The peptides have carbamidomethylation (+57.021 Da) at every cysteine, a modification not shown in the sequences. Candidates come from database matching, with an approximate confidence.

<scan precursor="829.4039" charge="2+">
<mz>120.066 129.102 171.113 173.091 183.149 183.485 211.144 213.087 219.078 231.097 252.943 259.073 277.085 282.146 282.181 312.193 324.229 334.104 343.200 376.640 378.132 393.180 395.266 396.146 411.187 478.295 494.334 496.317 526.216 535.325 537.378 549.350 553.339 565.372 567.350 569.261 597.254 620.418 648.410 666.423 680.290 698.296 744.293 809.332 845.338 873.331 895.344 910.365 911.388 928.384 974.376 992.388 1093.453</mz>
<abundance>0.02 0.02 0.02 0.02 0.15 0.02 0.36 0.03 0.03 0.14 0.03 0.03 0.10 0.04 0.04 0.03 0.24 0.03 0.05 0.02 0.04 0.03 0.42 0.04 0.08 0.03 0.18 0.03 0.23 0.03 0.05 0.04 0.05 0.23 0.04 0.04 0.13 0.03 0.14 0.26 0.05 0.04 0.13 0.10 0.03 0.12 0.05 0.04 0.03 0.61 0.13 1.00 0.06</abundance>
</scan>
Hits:
1. PLIAVATPPSEDAM[Oxidation]ET, probability 0.99
Mods: oxidation on M14 | Mass error: +1.0 ppm | Matched intensity: 70% | Bond coverage: 9 of 15 | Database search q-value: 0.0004 | Neutral mass: 1656.793 Da | Order not shown by the fragments: P1-L2, P9-A13, M14-E15
Assigned peaks:
120.07 y1
171.11 internal-AV
173.09 internal-AT
183.15 a2
211.14 b2
231.10 y2-18
259.07 internal-M[Oxidation]E-18
277.09 internal-M[Oxidation]E
282.15 internal-PPS
324.23 b3
343.20 internal-AVAT
378.13 y3-18
395.27 b4
396.15 y3
411.19 internal-PPSE
494.33 b5
526.22 internal-PPSED
537.38 a6
565.37 b6
597.25 internal-PPSEDA
648.41 b7-18
666.42 b7
895.34 y8
974.38 y9-18
992.39 y9

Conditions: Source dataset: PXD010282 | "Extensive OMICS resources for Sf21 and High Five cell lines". The study's record names Spodoptera frugiperda and Trichoplusia ni. The sample: strain: High Five; material: cells; extract: tryptic peptides, high pH reversed-phase prefractionated; method: MaxQuant Andromeda peak list, HCD FTMS. Protein cleavage by trypsin. Fragment peaks have been charge-reduced to 1+ wherever their charge could be determined.